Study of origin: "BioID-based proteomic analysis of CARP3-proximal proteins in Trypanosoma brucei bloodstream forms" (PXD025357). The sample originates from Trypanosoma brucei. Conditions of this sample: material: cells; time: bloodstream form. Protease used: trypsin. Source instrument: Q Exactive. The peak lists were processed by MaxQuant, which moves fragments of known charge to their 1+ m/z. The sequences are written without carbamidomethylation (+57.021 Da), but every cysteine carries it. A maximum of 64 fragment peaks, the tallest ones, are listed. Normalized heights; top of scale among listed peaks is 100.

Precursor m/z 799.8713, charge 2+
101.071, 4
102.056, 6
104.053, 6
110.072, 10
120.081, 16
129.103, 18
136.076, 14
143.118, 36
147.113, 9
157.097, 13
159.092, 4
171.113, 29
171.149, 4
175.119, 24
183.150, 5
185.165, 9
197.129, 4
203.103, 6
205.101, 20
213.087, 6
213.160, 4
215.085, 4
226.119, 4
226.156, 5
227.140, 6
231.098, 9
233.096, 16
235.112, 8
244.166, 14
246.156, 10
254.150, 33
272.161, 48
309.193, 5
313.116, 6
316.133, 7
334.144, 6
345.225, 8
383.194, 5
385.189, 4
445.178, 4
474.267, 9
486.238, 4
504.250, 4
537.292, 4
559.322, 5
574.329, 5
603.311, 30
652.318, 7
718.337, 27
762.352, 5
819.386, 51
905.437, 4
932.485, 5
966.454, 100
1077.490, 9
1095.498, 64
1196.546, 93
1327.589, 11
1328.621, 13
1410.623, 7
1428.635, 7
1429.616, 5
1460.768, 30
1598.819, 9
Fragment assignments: y1 +R 175.119; y2 +A 246.156; y3 +V 345.225; y4 +E 474.267; y5 +E 603.311; y6 +D 718.337; y7 +T 819.386; y8 +F 966.454; y9 +E 1095.498; y10 +T 1196.546; y11 +M 1327.589; y12 +T 1428.635; b2 +GI 171.113; b3 +T 272.161; b5 +MT 504.250; y9-H2O 1077.490; y12-H2O 1410.623; b3-H2O 254.150; b4-H2O 385.189; b5-H2O 486.238; b7-H2O 762.352; a2 143.118; a3 244.166; internal-TE-CO 203.103; internal-TM-CO 205.101; internal-TE-H2O 213.087; internal-TM-H2O 215.085; internal-TE 231.098; internal-TM 233.096; internal-TMT-H2O 316.133; internal-TMT 334.144; immonium E 102.056; immonium M 104.053; immonium F 120.081
Peptide matches:
- GITMTEFTDEEVAR | very high
Calculated mass: 1597.7294 Da | Error: -0.8 ppm | Explained intensity: 76% | Cleavages seen: 12 of 13 | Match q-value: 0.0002 | Protein: ADP-ribosylation factor GTPase activating protein, putative (Tb11.01.1230, Q383Y2) | Taxon: Trypanosoma brucei | Neutral mass: 1597.728 Da | Residues the ladder does not order: G1-I2